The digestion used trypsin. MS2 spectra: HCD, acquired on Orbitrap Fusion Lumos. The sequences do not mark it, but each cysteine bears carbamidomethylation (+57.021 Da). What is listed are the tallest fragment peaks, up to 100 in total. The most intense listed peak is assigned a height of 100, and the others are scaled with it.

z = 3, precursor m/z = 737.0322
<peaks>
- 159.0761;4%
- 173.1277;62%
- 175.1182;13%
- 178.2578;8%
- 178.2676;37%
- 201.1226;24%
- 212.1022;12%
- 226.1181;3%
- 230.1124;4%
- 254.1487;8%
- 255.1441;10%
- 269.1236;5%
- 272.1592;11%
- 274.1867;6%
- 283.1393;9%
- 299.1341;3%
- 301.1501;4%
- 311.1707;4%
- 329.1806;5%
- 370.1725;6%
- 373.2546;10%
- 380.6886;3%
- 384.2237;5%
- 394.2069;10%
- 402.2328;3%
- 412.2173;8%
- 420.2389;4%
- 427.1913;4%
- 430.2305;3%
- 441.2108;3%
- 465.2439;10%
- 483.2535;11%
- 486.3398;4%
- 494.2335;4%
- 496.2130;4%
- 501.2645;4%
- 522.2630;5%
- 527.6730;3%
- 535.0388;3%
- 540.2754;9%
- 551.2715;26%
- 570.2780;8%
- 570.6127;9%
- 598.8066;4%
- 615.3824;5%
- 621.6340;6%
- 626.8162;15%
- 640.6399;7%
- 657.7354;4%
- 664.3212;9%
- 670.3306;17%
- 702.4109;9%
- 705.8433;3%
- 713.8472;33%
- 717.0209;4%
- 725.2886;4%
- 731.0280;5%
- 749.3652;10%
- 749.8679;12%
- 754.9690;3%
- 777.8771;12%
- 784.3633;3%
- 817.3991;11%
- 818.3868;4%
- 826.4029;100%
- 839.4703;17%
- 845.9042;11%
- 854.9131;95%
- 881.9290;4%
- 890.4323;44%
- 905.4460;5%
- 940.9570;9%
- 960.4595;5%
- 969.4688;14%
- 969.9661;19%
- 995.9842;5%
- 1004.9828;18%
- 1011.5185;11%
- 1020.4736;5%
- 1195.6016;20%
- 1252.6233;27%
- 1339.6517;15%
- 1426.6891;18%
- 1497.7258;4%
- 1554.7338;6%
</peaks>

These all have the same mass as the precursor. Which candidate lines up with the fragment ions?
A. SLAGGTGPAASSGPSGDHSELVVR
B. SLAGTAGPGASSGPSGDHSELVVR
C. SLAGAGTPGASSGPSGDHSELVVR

Candidate B: SLAGTAGPGASSGPSGDHSELVVR. Count of matched b and y ions: 24 for A, 31 for B and 28 for C.

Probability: 0.99
Marked peaks: [(826.4029, "y_17(2+)"), (854.9131, "y_18(2+)"), (173.1277, "a_2"), (890.4323, "y_19(2+)"), (713.8472, "y_14(2+)"), (1252.6233, "y_12"), (201.1226, "b_2"), (1195.6016, "y_11"), (969.9661, "y_21(2+) isotope"), (1426.6891, "y_14"), (1004.9828, "y_22(2+)"), (839.4703, "y_7"), (670.3306, "y_13(2+)"), (1339.6517, "y_13"), (626.8162, "y_12(2+)"), (969.4688, "y_21(2+)"), (175.1182, "y_1"), (212.1022, "int GPG"), (749.8679, "y_15(2+) isotope"), (777.8771, "y_16(2+)"), (483.2535, "b_6-H2O"), (845.9042, "y_18-H2O(2+)"), (817.3991, "y_17-H2O(2+)"), (1011.5185, "y_9"), (272.1592, "b_3"), (749.3652, "y_15(2+)"), (373.2546, "y_3"), (283.1393, "int AGPG"), (540.2754, "b_7-H2O"), (940.9570, "y_20(2+)"), (702.4109, "y_6"), (412.2173, "b_5-H2O"), (254.1487, "b_3-H2O"), (274.1867, "y_2"), (1554.7338, "y_16"), (329.1806, "b_4"), (995.9842, "y_22-H2O(2+)"), (960.4595, "y_21-H2O(2+)"), (731.0280, "precursor-H2O(3+)"), (615.3824, "y_5"), (311.1707, "b_4-H2O"), (501.2645, "b_6"), (230.1124, "int AGT"), (1497.7258, "y_15"), (420.2389, "y_7(2+)"), (486.3398, "y_4"), (301.1501, "int AGTA"), (159.0761, "int GT"), (402.2328, "a_5"), (226.1181, "int AGP"), (430.2305, "b_5"), (299.1341, "int GPSG")]